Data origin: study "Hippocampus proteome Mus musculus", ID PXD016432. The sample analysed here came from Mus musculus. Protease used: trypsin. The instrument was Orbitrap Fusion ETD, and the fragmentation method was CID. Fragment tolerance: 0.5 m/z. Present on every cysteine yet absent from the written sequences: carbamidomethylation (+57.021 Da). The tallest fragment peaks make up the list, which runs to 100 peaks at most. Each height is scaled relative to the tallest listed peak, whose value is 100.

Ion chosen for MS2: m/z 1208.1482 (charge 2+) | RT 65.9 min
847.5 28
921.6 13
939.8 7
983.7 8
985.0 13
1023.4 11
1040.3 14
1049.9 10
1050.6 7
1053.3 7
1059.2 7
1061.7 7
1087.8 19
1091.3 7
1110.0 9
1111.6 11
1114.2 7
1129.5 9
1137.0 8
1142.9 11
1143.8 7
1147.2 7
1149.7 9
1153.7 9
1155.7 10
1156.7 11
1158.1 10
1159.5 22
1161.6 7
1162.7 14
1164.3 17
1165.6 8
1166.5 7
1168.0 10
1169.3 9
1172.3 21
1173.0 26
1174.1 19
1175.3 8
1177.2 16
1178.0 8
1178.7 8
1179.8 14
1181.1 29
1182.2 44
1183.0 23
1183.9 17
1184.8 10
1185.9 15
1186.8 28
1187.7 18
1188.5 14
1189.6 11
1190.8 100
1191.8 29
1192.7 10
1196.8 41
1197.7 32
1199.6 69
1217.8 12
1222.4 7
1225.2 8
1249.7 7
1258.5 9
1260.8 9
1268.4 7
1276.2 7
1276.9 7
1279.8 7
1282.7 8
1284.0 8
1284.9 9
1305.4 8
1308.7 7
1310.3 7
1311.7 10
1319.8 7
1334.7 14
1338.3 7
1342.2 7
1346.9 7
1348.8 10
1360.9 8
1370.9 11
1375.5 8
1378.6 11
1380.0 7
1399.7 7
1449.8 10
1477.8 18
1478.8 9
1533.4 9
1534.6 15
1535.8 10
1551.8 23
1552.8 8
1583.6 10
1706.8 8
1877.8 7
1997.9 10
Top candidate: QLGPGKKNDEVSSLDAFLDLIR - 90%
Modifications: none
Theoretical neutral mass: 2414.2805 Da
Error: +0.5 ppm
Matched intensity: 18%
From protein: Excitatory amino acid transporter 2 (Slc1a2, P43006)
Residues: 152-173
Measured neutral mass: 2414.282 Da
Annotation:
ion	m/z
y7	847.5
b9-NH3	921.6
b10-NH3	1050.6
y19^2+	1059.2
y20^2+	1087.8
b11-NH3	1149.7
y10	1162.7
precursor-H2O^2+	1199.6
y11	1249.7
y12	1348.8
y13	1477.8
y13 13C	1478.8
b15-NH3	1551.8
b15-NH3 13C	1552.8
y15	1706.8